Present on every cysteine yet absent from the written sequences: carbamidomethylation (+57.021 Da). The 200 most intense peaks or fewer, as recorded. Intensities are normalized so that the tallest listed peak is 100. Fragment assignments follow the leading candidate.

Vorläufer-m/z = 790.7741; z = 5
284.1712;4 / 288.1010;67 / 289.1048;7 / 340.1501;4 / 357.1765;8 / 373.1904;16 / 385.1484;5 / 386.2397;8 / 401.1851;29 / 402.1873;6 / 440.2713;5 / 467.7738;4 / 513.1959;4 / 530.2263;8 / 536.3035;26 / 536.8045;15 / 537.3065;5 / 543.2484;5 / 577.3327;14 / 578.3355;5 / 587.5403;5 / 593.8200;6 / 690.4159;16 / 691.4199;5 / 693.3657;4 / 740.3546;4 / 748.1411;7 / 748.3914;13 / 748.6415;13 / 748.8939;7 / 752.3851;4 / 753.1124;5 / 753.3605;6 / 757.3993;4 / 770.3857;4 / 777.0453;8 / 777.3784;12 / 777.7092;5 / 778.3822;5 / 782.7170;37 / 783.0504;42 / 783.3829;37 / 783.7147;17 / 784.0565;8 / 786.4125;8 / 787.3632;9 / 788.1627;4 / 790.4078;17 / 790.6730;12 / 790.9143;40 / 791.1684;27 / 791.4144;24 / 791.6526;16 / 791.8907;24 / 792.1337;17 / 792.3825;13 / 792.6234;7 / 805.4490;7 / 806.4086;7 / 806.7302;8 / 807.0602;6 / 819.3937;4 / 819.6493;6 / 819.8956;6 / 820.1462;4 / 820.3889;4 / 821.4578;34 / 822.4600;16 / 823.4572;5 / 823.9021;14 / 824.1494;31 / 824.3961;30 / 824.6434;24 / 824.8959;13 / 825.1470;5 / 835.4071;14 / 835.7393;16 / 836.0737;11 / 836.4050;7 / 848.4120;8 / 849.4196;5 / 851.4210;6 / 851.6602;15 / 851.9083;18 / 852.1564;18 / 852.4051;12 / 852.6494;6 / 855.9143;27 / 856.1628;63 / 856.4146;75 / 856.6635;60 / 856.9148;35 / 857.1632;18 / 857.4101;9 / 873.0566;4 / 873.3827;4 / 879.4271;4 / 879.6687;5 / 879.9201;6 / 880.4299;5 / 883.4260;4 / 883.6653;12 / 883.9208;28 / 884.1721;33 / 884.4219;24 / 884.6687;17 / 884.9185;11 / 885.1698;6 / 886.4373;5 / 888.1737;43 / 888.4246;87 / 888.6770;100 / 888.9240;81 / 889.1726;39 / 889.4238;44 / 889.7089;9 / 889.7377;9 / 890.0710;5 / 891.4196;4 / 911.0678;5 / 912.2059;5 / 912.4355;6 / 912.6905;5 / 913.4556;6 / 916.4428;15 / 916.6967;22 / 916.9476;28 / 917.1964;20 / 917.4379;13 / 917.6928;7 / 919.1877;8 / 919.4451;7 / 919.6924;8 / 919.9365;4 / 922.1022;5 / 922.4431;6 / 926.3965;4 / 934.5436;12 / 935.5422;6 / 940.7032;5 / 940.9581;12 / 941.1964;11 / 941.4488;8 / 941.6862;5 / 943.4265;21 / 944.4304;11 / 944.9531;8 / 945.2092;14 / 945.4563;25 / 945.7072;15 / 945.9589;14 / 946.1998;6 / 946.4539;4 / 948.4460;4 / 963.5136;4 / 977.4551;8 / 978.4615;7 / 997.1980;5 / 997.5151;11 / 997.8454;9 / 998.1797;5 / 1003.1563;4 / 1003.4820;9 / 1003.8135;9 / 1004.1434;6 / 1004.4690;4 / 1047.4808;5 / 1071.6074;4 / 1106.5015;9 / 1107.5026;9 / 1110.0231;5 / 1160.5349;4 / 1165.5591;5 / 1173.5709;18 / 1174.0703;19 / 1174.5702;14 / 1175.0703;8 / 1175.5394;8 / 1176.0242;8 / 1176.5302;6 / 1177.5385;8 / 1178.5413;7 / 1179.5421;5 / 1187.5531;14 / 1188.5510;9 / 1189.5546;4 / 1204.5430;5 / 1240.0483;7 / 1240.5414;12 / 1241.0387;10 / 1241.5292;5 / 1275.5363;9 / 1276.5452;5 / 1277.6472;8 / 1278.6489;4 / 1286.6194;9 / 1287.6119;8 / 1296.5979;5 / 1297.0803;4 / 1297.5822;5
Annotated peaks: 284.1712 (y2 +HK); 440.2713 (y3 +R); 577.3327 (y4 +H); 690.4159 (y5 +I); 821.4578 (y6 +M); 934.5436 (y7 +L); 467.7738 (y7 2+); 1071.6074 (y8 +H); 536.3035 (y8 2+); 593.8200 (y9 2+ +D); 1173.5709 (y19 2+); 782.7170 (y19 3+); 835.4071 (y21 3+ +SA); 288.1010 (b2 +(ac)-MN); 401.1851 (b3 +L); 530.2263 (b4 +E); 943.4265 (b7 +QER); 1187.5531 (b9 +PF); 1286.6194 (b10 +V); 926.3965 (b7-NH3); 373.1904 (a3); 787.3632 (parent-NH3 5+); 357.1765 (int NLE); 543.2484 (int EQER); 289.1048 (b2 M+1); 402.1873 (b3 M+1); 536.8045 (y8 2+ M+1); 537.3065 (y8 2+ M+2); 578.3355 (y4 M+1); 691.4199 (y5 M+1); 783.0504 (y19 3+ M+1); 783.3829 (y19 3+ M+2); 783.7147 (y19 3+ M+3); 822.4600 (y6 M+1); 823.4572 (y6 M+2); 835.7393 (y21 3+ M+1); 836.0737 (y21 3+ M+2); 836.4050 (y21 3+ M+3); 935.5422 (y7 M+1); 944.4304 (b7 M+1); 1174.0703 (y19 2+ M+1); 1174.5702 (y19 2+ M+2); 1175.0703 (y19 2+ M+3); 1188.5510 (b9 M+1); 1189.5546 (b9 M+2); 1287.6119 (b10 M+1)
Candidate: (ac)-MNLEQERPFVCSAPGCSQRFPTEDHLMIHRHK (near certain)
Elemental formula: C168H261N53O50S4
Precursor mass error: -1.3 ppm

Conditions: Biological source: Homo sapiens. Conditions of this sample: strain: U2OS; treatment: untreated; time: 0 h; extract: His10-SUMO-2 conjugate purification (denaturing). The digestion used trypsin. The technique used to fragment the peptides was HCD.